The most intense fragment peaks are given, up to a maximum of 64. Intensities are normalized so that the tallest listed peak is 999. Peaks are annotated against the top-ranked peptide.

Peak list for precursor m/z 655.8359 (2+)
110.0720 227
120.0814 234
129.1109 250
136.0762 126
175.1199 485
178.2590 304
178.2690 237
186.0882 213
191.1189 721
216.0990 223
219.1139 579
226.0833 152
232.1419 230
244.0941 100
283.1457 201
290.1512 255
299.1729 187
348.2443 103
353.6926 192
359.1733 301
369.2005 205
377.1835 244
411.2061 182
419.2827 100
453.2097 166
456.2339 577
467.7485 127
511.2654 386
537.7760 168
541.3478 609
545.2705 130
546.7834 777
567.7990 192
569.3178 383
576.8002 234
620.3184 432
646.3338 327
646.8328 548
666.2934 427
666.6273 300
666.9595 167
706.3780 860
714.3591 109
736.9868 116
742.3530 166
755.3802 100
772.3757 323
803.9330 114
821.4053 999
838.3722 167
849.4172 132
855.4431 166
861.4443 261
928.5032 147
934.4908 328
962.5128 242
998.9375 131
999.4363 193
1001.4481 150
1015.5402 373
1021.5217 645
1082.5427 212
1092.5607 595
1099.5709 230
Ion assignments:
175.1199	y1 +R
232.1419	y2 +G
369.2005	y3 +H
456.2339	y4 +S
569.3178	y5 +L
706.3780	y6 +H
353.6926	y6^2
821.4053	y7 +D
411.2061	y7^2
934.4908	y8 +I
467.7485	y8^2
1021.5217	y9 +S
511.2654	y9^2
1092.5607	y10 +A
546.7834	y10^2
620.3184	y11^2 +F
219.1139	b2 +AF
290.1512	b3 +A
377.1835	b4 +S
742.3530	b7 +IDH
855.4431	b8 +L
537.7760	y10-H2O^2
359.1733	b4-H2O
191.1189	a2
714.3591	a7
646.8328	precursor-H2O^2
453.2097	int(SIDH)
110.0720	imm. H
120.0814	imm. F
Candidate: AFASIDHLSHGR (prob. 0.99)
PTMs: none
Chemical formula: C57H87N19O17
Precursor mass error: +3.4 ppm
Matched intensity: 60%
Species: Rhizobium etli
Observed mass: 1309.657 Da
Stretches of unproven order: none

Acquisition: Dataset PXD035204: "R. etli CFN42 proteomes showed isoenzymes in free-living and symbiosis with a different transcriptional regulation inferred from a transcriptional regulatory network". Organism(s): Rhizobium etli CFN 42. Sample details: strain: CFN42; material: bacteroids from root nodules; setting: symbiosis with Phaseolus vulgaris; time: 18 days post-inoculation. Proteins were cut into peptides with trypsin. Precursors were fragmented using HCD; instrument: LTQ.